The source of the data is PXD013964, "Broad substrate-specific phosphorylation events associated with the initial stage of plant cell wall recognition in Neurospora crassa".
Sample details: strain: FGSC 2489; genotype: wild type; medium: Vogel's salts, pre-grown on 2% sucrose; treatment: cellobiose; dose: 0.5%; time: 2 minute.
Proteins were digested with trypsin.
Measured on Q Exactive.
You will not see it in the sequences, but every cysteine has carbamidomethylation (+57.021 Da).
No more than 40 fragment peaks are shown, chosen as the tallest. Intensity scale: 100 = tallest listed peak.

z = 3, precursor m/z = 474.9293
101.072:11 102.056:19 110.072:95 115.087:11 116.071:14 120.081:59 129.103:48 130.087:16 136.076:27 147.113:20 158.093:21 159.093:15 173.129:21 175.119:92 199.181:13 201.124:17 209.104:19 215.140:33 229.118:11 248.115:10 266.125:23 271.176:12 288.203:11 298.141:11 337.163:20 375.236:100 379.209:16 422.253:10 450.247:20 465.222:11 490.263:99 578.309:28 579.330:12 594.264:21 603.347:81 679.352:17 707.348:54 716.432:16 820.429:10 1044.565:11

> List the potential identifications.
- LGAHAQELLDSIR, probability 99%

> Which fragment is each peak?
y3 = 375.24, y4 = 490.26, H immonium = 110.07, y1 = 175.12, y5 = 603.35, b7 = 707.35, b6 = 578.31, int(GAH) = 266.13, int(SI-CO) = 173.13, y1-NH3 = 158.09, int(HAQ) = 337.16, b5 = 450.25, int(AH) = 209.10, E immonium = 102.06, int(SI) = 201.12, a7 = 679.35, y6 = 716.43, b4 = 379.21, y2-NH3 = 271.18, y2 = 288.20, int(LD) = 229.12, Q immonium = 101.07, y9 = 1044.57, b8 = 820.43, a5 = 422.25

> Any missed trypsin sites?
The peptide contains none.